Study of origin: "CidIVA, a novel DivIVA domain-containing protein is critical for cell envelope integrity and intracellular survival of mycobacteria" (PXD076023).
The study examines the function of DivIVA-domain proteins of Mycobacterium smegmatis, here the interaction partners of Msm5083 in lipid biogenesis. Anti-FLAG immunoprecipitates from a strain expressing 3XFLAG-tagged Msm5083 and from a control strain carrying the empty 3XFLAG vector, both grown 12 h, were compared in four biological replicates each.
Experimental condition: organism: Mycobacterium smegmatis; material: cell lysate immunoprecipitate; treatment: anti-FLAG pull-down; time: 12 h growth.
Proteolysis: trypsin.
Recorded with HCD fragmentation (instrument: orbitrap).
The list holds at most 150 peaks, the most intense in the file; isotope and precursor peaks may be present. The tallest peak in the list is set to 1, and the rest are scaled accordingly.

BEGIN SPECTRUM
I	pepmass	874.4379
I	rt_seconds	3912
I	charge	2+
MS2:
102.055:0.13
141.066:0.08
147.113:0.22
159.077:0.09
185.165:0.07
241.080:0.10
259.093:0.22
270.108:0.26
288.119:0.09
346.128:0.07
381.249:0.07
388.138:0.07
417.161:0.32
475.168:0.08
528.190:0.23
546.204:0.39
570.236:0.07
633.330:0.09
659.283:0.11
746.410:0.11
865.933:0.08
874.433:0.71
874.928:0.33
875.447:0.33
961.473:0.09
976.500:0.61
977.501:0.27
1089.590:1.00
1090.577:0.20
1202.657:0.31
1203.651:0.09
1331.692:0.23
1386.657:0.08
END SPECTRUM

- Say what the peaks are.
  147.113: y1 +K | 633.330: y5 | 746.410: y6 +I | 976.500: y8 +TE | 1089.590: y9 +L | 1202.657: y10 +I | 1331.692: y11 +E | 159.077: b2 +AS | 288.119: b3 +E | 417.161: b4 +E | 546.204: b5 +E | 659.283: b6 +I | 1386.657: b12 | 141.066: b2-H2O | 270.108: b3-H2O | 528.190: b5-H2O | 865.933: parent-NH3++ | 874.433: parent++ | 241.080: internal EE-H2O | 259.093: internal EE | 475.168: internal SEEE | 102.055: E immonium | 874.928: parent++ M+1 | 977.501: y8 M+1 | 1203.651: y10 M+1

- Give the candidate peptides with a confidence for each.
  ASEEEILTEIRDSQK [very strong, 99%]

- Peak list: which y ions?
  y1, y5, y6, y8, y9, y10 and y11.

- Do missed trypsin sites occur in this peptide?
  Uncut after R11; total 1.